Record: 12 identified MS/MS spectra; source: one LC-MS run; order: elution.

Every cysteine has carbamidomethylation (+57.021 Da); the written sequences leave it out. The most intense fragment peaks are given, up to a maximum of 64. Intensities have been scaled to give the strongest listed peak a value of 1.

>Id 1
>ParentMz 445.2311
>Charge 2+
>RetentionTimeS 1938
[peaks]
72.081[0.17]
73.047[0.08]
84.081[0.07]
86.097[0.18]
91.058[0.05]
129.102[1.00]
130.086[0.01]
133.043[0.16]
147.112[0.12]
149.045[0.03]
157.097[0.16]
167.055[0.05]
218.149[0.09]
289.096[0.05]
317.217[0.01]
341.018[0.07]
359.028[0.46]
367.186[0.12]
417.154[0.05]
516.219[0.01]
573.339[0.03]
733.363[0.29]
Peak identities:
| m/z | ion |
|---|---|
| 129.10 | a2 |
| 733.36 | y6 |
| 72.08 | immonium V |
| 157.10 | b2 |
| 133.04 | immonium C(cam) |
| 147.11 | y1 |
| 367.19 | y6 2+ |
| 218.15 | y2 |
| 84.08 | immonium K-NH3 |
| 417.15 | int CQQ |
| 289.10 | int CQ |
| 573.34 | y5 |
| 317.22 | y3 |
| 130.09 | y1-NH3 |
| 516.22 | int VCQQ |
Likeliest peptide: GVCQQVAK
Conf.: 99%
Theoretical neutral mass: 888.4487 Da | Mass error: -1.2 ppm

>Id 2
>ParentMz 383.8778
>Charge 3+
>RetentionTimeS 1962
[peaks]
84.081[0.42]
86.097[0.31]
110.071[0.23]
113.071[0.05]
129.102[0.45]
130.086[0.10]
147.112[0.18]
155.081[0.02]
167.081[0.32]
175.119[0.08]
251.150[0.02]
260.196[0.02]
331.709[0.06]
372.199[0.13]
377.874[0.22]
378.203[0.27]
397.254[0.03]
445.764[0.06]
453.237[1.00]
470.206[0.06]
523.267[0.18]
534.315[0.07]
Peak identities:
| m/z | ion |
|---|---|
| 129.10 | y1-H2O |
| 84.08 | immonium K-NH3 |
| 86.10 | immonium L/I |
| 378.20 | precursor-NH3 3+ |
| 110.07 | immonium H |
| 377.87 | precursor-H2O 3+ |
| 147.11 | y1 |
| 130.09 | y1-NH3 |
| 534.32 | y4 |
| 445.76 | y7 2+ |
| 470.21 | b4-H2O |
| 331.71 | y5 2+ |
| 397.25 | y3 |
| 260.20 | y2 |
Likeliest peptide: QMLDKHHLK
Conf.: 99%
Theoretical neutral mass: 1148.6124 Da | Mass error: -0.8 ppm

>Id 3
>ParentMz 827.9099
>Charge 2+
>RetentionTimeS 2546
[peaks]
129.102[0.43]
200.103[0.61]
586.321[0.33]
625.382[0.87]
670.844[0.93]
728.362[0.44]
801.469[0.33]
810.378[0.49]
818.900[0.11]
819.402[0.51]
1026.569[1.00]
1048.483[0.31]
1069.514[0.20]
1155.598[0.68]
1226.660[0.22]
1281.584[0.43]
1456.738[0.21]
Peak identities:
| m/z | ion |
|---|---|
| 1026.57 | y10 |
| 670.84 | y13 2+ |
| 1155.60 | y11 |
| 200.10 | b2 |
| 819.40 | precursor-NH3 2+ |
| 728.36 | y14 2+ |
| 1281.58 | b13 |
| 129.10 | y1-H2O |
| 586.32 | y5 |
| 1226.66 | y12 |
| 1069.51 | b11 |
| 818.90 | precursor-H2O 2+ |
Likeliest peptide: AQDNAEGGAVRPDQVK
Conf.: 90%
Theoretical neutral mass: 1653.8071 Da | Mass error: -1.1 ppm

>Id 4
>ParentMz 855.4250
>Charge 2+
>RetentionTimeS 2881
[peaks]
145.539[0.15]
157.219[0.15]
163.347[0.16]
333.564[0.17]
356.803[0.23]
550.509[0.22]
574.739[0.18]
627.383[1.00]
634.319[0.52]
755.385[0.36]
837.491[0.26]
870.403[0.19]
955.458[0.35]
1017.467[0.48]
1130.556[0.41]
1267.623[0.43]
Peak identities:
| m/z | ion |
|---|---|
| 634.32 | y12 2+ |
| 1017.47 | y10 |
| 1267.62 | y12 |
| 1130.56 | y11 |
| 755.39 | y8 |
| 955.46 | b9 |
| 870.40 | y9 |
Likeliest peptide: AGQSVHLFDKGHGSGGR
Conf.: 90%
Theoretical neutral mass: 1708.8394 Da | Mass error: -2.3 ppm

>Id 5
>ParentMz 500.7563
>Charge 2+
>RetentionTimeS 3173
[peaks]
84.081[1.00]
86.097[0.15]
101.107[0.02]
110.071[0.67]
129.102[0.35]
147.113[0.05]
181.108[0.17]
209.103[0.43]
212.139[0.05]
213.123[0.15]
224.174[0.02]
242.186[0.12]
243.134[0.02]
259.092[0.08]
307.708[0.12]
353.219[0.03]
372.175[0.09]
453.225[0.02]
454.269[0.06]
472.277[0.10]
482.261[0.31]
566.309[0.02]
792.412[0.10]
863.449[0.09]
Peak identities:
| m/z | ion |
|---|---|
| 84.08 | immonium K-NH3 |
| 110.07 | immonium H |
| 209.10 | b2 |
| 129.10 | y1-H2O |
| 181.11 | a2 |
| 86.10 | immonium L/I |
| 792.41 | y6 |
| 863.45 | y7 |
| 147.11 | y1 |
| 453.23 | b4 |
| 566.31 | b5 |
| 101.11 | immonium K |
Likeliest peptide: HALMLCQK
Conf.: 99%
Theoretical neutral mass: 999.4994 Da | Mass error: -1.3 ppm

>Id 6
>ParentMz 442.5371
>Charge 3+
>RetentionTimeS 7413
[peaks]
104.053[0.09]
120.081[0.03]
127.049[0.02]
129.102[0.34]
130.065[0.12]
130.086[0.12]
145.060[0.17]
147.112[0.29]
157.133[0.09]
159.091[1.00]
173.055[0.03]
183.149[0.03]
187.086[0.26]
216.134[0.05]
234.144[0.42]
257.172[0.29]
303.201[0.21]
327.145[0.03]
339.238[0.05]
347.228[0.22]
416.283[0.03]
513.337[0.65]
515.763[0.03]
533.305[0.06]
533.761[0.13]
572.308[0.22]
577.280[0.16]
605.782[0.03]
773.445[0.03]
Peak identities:
| m/z | ion |
|---|---|
| 159.09 | immonium W |
| 234.14 | y2 |
| 129.10 | y1-H2O |
| 147.11 | y1 |
| 347.23 | y3 |
| 145.06 | a2 |
| 577.28 | y9 2+ |
| 533.76 | y8 2+ |
| 130.09 | y1-NH3 |
| 104.05 | immonium M |
| 533.31 | y4 |
| 216.13 | y2-H2O |
| 173.06 | b2 |
| 605.78 | y10 2+ |
Likeliest peptide: DGSMRDMWLSK
Conf.: 99%
Theoretical neutral mass: 1324.5904 Da | Mass error: -0.7 ppm

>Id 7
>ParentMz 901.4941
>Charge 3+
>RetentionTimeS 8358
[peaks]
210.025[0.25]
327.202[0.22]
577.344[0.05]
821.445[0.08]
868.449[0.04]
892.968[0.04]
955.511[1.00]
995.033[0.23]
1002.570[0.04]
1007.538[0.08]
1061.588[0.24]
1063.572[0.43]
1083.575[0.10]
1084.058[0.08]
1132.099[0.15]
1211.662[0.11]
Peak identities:
| m/z | ion |
|---|---|
| 955.51 | y8 |
| 1063.57 | y19 2+ |
| 1061.59 | b9 |
| 995.03 | y18 2+ |
| 327.20 | b3 |
| 1132.10 | y20 2+ |
| 1211.66 | y11 |
| 821.45 | y15 2+ |
| 577.34 | b5 |
Likeliest peptide: VINIHHSFLPSFVGAKPYHQAALR
Conf.: 90%
Theoretical neutral mass: 2701.4605 Da | Mass error: -0.0 ppm

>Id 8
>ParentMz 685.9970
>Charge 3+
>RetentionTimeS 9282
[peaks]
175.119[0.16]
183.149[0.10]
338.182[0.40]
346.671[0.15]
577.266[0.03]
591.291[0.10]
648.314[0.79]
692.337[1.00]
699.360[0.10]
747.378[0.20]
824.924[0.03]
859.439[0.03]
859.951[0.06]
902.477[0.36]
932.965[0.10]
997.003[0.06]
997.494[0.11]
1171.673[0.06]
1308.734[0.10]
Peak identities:
| m/z | ion |
|---|---|
| 692.34 | y6 |
| 338.18 | y2 |
| 902.48 | y8 |
| 175.12 | y1 |
| 346.67 | y6 2+ |
| 577.27 | b6 |
Likeliest peptide: AGGYEVFGTGSQPLPAADYR
Conf.: 90%
Theoretical neutral mass: 2054.9698 Da | Mass error: -0.3 ppm
Probable co-eluting peptide: RHYEIIFLVHPDQSEQVGGMVER, charge 4, m/z 685.60; its peaks: y5 591.29, y6 648.31, b5 699.36, y7 747.38

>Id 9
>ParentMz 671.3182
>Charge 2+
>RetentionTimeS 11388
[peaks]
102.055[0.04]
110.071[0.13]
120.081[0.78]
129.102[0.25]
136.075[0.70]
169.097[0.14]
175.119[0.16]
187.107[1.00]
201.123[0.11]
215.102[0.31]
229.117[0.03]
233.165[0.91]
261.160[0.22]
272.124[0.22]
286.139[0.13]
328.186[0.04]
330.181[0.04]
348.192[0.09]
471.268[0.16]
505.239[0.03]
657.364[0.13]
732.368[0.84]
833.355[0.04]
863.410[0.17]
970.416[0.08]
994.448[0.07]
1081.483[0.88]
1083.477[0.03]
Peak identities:
| m/z | ion |
|---|---|
| 233.17 | a2 |
| 1081.48 | y9 |
| 732.37 | y6 |
| 120.08 | immonium F |
| 261.16 | b2 |
| 863.41 | y7 |
| 175.12 | y1 |
| 201.12 | int IS |
| 348.19 | b3 |
| 994.45 | y8 |
| 330.18 | b3-H2O |
| 102.06 | immonium E |
Likeliest peptide: FISMMPLMESR
Conf.: 99%
Theoretical neutral mass: 1340.6291 Da | Mass error: -5.4 ppm

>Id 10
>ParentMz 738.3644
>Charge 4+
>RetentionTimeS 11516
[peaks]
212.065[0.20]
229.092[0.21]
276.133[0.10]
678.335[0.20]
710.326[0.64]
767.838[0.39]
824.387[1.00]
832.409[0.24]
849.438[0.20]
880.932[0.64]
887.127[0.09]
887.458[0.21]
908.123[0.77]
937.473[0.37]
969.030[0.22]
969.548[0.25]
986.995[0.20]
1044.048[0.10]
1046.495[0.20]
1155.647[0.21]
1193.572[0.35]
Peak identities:
| m/z | ion |
|---|---|
| 824.39 | y13 2+ |
| 908.12 | y22 3+ |
| 880.93 | y14 2+ |
| 710.33 | y11 2+ |
| 767.84 | y12 2+ |
| 937.47 | y15 2+ |
| 229.09 | b2 |
| 212.07 | b2-NH3 |
| 987.00 | y16 2+ |
Likeliest peptide: NNPECHLIVLLIDERPEEVTEM[+15.9949]QR
Conf.: 90%
Theoretical neutral mass: 2949.4324 Da | Mass error: -1.3 ppm

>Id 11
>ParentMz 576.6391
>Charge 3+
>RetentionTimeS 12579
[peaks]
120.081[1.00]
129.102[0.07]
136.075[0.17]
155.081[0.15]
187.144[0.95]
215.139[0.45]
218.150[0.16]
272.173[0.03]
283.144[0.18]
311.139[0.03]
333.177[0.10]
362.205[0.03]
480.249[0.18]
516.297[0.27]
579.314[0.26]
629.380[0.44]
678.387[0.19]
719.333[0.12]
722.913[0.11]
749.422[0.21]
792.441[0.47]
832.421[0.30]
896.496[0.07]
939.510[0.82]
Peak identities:
| m/z | ion |
|---|---|
| 120.08 | b2-H2O 2+ |
| 832.42 | b7 |
| 579.31 | y5 |
| 749.42 | y7 |
| 678.39 | y6 |
| 480.25 | y4 |
| 136.08 | immonium Y |
| 218.15 | y2 |
| 719.33 | b6 |
| 333.18 | y3 |
| 129.10 | y1-H2O |
| 896.50 | y8 |
Likeliest peptide: KQYPDSLFAVVFDAK
Conf.: 99%
Theoretical neutral mass: 1726.8930 Da | Mass error: +1.4 ppm
Probable co-eluting peptide: TLFYIMLPR, charge 2, m/z 577.33; its peaks: b2 215.14, y2 272.17, b3 362.21, y4 516.30, y5 629.38, y6 792.44, y7 939.51

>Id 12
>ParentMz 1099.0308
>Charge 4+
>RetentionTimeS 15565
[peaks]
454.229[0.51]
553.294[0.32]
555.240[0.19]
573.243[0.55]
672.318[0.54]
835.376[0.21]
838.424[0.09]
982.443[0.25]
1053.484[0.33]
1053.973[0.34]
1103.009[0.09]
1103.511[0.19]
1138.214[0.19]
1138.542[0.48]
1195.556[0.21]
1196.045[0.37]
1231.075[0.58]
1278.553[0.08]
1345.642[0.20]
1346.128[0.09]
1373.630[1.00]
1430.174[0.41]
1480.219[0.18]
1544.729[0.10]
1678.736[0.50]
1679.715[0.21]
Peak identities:
| m/z | ion |
|---|---|
| 1373.63 | y24 2+ |
| 1231.08 | y21 2+ |
| 573.24 | b6 |
| 672.32 | b7 |
| 454.23 | int PQVE |
| 1678.74 | y14 |
| 1138.54 | y19 2+ |
| 1430.17 | y25 2+ |
| 1053.48 | y17 2+ |
| 553.29 | int PQVEV |
| 982.44 | b9 |
| 1195.56 | y20 2+ |
| 835.38 | b8 |
| 555.24 | b6-H2O |
| 1103.51 | y18 2+ M+1 |
| 1103.01 | y18 2+ |
| 1278.55 | y10 |
Likeliest peptide: SAEVDAVYFPQVEVIGDIANAVWQISEALNDTSHWDFTR
Conf.: 90%
Theoretical neutral mass: 4392.0975 Da | Mass error: -0.8 ppm

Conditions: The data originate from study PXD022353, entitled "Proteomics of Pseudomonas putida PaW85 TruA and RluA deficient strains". Sample: Pseudomonas putida KT2440. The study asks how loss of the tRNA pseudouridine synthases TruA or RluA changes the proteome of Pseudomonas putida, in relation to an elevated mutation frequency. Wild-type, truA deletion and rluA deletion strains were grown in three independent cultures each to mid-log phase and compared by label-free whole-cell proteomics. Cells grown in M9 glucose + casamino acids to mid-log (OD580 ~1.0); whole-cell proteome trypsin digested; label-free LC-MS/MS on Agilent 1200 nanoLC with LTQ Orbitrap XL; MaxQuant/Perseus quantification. Sample conditions: strain: PaW85 (KT2440 isogenic); material: whole cells; genotype: wild type; medium: M9 glucose + casamino acids; time: mid-log phase. Peptides were generated by digestion with trypsin. Instrument for these spectra: LTQ Orbitrap XL.